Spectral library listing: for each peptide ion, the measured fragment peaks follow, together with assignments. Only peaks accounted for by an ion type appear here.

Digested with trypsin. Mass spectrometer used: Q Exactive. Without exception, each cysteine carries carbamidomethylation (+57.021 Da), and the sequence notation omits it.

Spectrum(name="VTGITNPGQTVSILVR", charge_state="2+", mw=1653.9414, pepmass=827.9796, mz=[143.1179,155.0815,171.1129,173.1286,175.1191,183.1129,187.1441,198.0871,201.1233,213.1598,215.1390,216.0980,240.1342,254.1496,258.1446,272.1601,274.1871,283.1397,343.2336,371.2289,373.2079,387.2711,454.2645,472.2760,500.3543,535.3209,568.3085,569.2935,586.3188,587.3877,686.4551,787.5041,898.5325,915.5613,972.5819,1052.6074,1069.6359,1183.6791,1284.7277,1454.8262], int=[14,3,6,8,25,2,3,2,22,2,2,9,35,7,18,11,2,3,22,3,3,10,2,2,3,2,3,2,7,13,7,14,2,7,8,2,100,22,29,2], assignment=["int. GI-CO","int. PG","int. GI","a2+","y1+","b2-H2O+","int. IT-CO","int. TN-H2O","b2+","int. LV","int. IT","int. TN","b3-H2O+","int. TGI-H2O","b3+","int. TGI","y2+","int. PGQ","a4+","b4+","int. TGIT","y3+","b5-H2O+","b5+","y4+","y10++","b6-H2O+","b6-NH3+","b6+","y5+","y6+","y7+","y8-NH3+","y8+","y9+","y10-NH3+","y10+","y11+","y12+","y14+"])
Assignment confidence: 99%

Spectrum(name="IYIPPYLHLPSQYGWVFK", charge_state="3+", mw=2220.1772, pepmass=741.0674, mz=[159.0919,183.1494,185.0926,211.1443,249.1598,251.1502,261.1232,276.1712,277.1549,294.1815,295.1404,313.1505,358.1763,364.2348,374.2078,390.2386,393.2498,414.2136,471.2608,511.2667,579.3290,608.3199,624.3516,636.3510,719.3148,721.4040,799.4144,916.4783,916.9804,1014.5037,1111.5587,1224.6407,1361.7056,1474.7849,1637.8413,1734.9014], int=[14,5,1,5,100,4,4,3,76,22,1,1,7,1,2,3,8,3,12,5,3,15,5,5,4,18,5,4,5,1,28,5,7,1,1,1], assignment=["imm W","int. IP-CO","int. PS","int. IP","a2+","int. LH","int. PY","y2-H2O+","b2+","y2+","int. PSQ-H2O","int. PSQ","int. PPY","int. LHL","int. YIP","b3+","y3+","int. YLH","int. YIPP","int. PYLH","y4+","int. PPYLH","int. PYLHL","y5+","int. PSQYGW","int. PPYLHL","y6+","y15++","y15++ 13C","y8+","y9+","y10+","y11+","y12+","y13+","y14+"])
Assignment confidence: 99%

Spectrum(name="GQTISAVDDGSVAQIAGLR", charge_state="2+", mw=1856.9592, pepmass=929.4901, mz=[129.0660,159.0764,169.0607,173.1284,175.1189,186.0873,187.1440,197.1285,201.1233,215.1393,269.1242,270.1080,287.1348,328.1979,345.2240,382.2080,416.2610,529.3444,540.2769,657.4032,728.4396,827.5093,914.5399,971.5624,1086.5907,1201.6172,1300.6836,1371.7203,1458.7528], int=[5,8,11,56,39,59,36,7,100,59,98,17,66,6,29,25,45,21,11,11,27,8,7,50,33,82,53,37,83], assignment=["int. AG","int. SA","b2-NH3+","int. IS-CO","y1+","b2+","int. TI-CO","int. TI-H2O","int. IS","int. TI","b3-H2O+","b3-NH3+","b3+","y3-NH3+","y3+","b4-H2O+","y4+","y5+","b6-H2O+","y6+","y7+","y8+","y9+","y10+","y11+","y12+","y13+","y14+","y15+"])
Assignment confidence: 99%

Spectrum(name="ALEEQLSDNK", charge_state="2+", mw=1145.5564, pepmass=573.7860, mz=[84.0450,84.0814,86.0970,101.0715,102.0555,129.1023,130.0864,147.1129,157.1335,185.1285,243.1333,258.1081,261.1555,463.2141,500.2353,576.2993,833.3961,962.4418], int=[6,13,85,5,3,28,5,5,100,42,9,6,22,23,4,6,6,15], assignment=["imm E-H2O","imm K-NH3","imm L/I","imm Q","imm E","y1-H2O+","y1-NH3+","y1+","a2+","b2+","int. LE","int. EQ","y2+","y4+","int. LEEQ","y5+","y7+","y8+"])
Assignment confidence: 99%